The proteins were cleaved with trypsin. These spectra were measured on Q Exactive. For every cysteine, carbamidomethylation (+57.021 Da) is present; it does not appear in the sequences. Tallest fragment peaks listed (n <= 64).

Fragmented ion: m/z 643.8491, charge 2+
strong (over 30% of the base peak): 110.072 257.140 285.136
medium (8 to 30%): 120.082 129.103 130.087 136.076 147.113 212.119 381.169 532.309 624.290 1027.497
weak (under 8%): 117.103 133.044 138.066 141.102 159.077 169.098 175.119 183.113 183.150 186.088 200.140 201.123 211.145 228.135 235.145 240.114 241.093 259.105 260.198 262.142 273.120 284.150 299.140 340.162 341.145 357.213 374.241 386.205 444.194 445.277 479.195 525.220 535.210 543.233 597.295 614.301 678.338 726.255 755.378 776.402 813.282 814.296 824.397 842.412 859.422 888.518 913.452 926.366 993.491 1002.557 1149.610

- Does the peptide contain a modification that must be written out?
  None.

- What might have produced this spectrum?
  HFNGSVLSANIK, probability 99%

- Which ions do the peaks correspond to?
  110.072 (immonium H), 120.082 (immonium F), 129.103 (y1-18), 130.087 (y1-17), 147.113 (y1), 159.077 (internal SA), 183.113 (internal LS-18), 186.088 (internal AN), 200.140 (internal NI-28), 201.123 (internal LS), 228.135 (internal NI), 241.093 (internal NGS-18), 257.140 (a2), 259.105 (internal NGS), 260.198 (y2), 273.120 (internal SAN), 285.136 (b2), 357.213 (y3-17), 374.241 (y3), 381.169 (b3-18), 386.205 (internal LSAN), 445.277 (y4), 525.220 (b5-18), 532.309 (y5), 543.233 (b5), 624.290 (b6-18), 755.378 (b7), 824.397 (b8-18), 842.412 (b8), 888.518 (y9), 913.452 (b9), 1002.557 (y10), 1027.497 (b10)

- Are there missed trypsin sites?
  None present.